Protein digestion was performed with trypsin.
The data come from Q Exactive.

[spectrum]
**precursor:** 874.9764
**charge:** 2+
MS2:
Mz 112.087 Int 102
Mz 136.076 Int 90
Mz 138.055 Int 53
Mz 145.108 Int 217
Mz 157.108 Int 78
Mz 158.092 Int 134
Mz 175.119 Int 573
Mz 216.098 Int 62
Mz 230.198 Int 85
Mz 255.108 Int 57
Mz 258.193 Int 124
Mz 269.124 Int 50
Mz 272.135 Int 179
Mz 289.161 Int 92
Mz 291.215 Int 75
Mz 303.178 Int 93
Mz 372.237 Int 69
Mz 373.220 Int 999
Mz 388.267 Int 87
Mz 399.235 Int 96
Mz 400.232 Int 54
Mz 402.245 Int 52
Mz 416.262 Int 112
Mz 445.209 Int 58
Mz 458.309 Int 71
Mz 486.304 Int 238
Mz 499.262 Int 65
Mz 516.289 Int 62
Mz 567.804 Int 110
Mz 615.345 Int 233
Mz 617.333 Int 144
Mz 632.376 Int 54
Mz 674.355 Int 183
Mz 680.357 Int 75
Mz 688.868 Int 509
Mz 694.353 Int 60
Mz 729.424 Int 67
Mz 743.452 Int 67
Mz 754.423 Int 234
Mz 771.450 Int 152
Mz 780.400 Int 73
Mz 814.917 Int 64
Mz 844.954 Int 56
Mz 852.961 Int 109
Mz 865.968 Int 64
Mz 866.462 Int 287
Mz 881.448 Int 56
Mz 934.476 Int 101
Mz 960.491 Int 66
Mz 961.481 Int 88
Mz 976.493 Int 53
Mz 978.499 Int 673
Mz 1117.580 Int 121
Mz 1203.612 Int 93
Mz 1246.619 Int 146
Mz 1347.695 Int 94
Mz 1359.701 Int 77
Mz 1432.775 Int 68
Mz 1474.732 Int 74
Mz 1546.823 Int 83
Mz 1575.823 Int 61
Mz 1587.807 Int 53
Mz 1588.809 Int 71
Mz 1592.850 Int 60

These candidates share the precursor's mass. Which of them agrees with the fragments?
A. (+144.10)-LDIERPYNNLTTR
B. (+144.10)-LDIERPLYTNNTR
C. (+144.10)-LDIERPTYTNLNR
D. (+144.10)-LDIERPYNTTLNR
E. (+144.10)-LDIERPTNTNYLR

C: (+144.10)-LDIERPTYTNLNR. Matching b and y ions: 11 for A, 10 for B, 17 for C, 15 for D and 11 for E.

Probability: 0.99
Interpreted peaks: imm. R-NH3 112.087, imm. Y 136.076, whole tag 145.108, y1-H2O 157.108, y1-NH3 158.092, y1 175.119, int(TN) 216.098, a1 230.198, b1 258.193, y2-NH3 272.135, y2 289.161, b2 373.220, int(IER) 399.235, y3 402.245, a3 458.309, b3 486.304, y4-NH3 499.262, y4 516.289, y9^2 567.804, b4 615.345, y5 617.333, b10^2 674.355, y11-NH3^2 680.357, y11^2 688.868, a5 743.452, b5-NH3 754.423, b5 771.450, y6 780.400, parent-H2O^2 865.968, parent-NH3^2 866.462, y7 881.448, y8-H2O 960.491, y8-NH3 961.481, y8 978.499, y9-NH3 1117.580, y10-NH3 1246.619, b10 1347.695, y11-NH3 1359.701, y12-NH3 1474.732